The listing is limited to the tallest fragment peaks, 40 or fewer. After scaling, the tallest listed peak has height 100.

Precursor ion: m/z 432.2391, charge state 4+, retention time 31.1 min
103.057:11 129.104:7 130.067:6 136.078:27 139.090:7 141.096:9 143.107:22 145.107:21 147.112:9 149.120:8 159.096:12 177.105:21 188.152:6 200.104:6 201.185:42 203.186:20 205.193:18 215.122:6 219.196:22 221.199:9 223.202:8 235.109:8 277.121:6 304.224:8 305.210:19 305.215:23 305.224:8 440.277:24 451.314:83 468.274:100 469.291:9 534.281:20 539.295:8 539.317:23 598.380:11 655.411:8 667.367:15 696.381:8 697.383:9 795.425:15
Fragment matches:
451.314: y1 +K(itraq8)
598.380: y2 +F
655.411: y3 +G
468.274: b1 +(itraq8)-Y
539.317: b2 +A
667.367: b3 +Q
795.425: b5 +AG
440.277: a1
136.078: Y immonium
305.210: tag ion
Putative peptide: (itraq8)-YAQAGFEGFK(itraq8) (confident, 99%)
Modified residues: an iTRAQ 8-plex tag on the N-terminus and an iTRAQ 8-plex tag on K10
Formula: C67[13C]14H120N18[15N]2O21
Monoisotopic mass: 1724.9347 Da
Mass error: -4.3 ppm
Matched intensity: 46%
Cleavages seen: 7 of 9
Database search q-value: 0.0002
Taxon: Felis catus
Residues the ladder does not order: A4-G5, F6-E7

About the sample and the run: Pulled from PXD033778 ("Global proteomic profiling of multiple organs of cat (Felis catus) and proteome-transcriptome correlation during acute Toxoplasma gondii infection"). Sampled organism(s): Felis catus. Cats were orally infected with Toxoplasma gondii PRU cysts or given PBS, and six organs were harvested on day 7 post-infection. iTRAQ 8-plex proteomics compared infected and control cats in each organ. Experimental condition: time: 7 days post-infection. The sample was digested using trypsin. Instrument | TripleTOF 5600.